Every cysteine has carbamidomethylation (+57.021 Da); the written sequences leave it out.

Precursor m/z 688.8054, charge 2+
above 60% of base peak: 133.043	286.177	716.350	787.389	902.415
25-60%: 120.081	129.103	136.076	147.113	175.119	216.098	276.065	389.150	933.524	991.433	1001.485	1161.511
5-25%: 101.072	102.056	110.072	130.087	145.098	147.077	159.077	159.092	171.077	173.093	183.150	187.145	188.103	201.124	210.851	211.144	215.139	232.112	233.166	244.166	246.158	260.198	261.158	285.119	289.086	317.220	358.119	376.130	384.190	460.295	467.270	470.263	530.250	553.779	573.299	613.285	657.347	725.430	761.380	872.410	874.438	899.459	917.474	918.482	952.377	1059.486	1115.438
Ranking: {"NTCVDAPNCLGR": 0.99}
Modifications: only the fixed ones
Intensity explained: 31%
Source protein: Tenascin-like (LOC116291011, A0A6P8HC40)
Neutral mass: 1375.596 Da
Stretches of unproven order: N1-T2, P7-G11
Peaks accounted for:
mz,ion
902.415,y8+
716.350,y6+
787.389,y7+
133.043,immonium C(cam)
1001.485,y9+
175.119,y1+
1161.511,y10+
216.098,b2+
188.103,a2+
376.130,b3+
358.119,b3-H2O+

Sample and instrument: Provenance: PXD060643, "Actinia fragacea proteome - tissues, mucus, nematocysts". The sample originates from Actinia fragacea. Sample details: extract: SDT buffer protein extract, trypsin digest. Protein digestion was performed with trypsin. Run on Q Exactive HF, fragmented with HCD.